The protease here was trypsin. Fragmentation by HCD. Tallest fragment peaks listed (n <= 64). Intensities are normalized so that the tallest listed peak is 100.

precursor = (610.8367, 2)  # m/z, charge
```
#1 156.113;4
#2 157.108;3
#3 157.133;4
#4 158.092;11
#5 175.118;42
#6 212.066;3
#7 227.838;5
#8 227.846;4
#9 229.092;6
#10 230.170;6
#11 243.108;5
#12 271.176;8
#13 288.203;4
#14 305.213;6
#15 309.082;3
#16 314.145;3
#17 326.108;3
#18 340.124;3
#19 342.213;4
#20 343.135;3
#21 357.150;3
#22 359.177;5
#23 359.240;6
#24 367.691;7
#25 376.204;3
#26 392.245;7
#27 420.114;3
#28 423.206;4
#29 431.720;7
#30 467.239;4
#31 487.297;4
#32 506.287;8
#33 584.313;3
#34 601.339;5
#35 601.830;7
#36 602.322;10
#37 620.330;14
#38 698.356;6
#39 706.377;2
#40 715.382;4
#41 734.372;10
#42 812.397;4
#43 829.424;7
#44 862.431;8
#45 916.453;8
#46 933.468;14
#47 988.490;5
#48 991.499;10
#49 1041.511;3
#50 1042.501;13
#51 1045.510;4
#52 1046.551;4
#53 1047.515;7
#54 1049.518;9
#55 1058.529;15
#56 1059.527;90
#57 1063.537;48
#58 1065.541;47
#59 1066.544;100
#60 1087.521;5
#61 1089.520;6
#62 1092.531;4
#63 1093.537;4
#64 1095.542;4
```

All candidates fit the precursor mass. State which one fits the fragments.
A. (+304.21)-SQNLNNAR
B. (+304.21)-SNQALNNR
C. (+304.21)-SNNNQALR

C. Number of matched b and y ions: 4 for A, 6 for B and 14 for C.

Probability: 99%
Ions assigned: {"y1": 175.118, "y2": 288.203, "y3": 359.240, "y4": 487.297, "y5": 601.339, "y6": 715.382, "y7": 829.424, "b1": 392.245, "b2": 506.287, "b3": 620.330, "b4": 734.372, "b5": 862.431, "b6": 933.468, "b7": 1046.551, "y1-H2O": 157.108, "y1-NH3": 158.092, "y2-NH3": 271.176, "y3-NH3": 342.213, "y5-NH3": 584.313, "y6-NH3": 698.356, "y7-NH3": 812.397, "a4": 706.377, "parent-H2O 2+": 601.830, "parent-NH3 2+": 602.322, "int(NQA)": 314.145, "int(NNN)": 343.135, "int(NNQ)": 357.150, "intact tag": 305.213}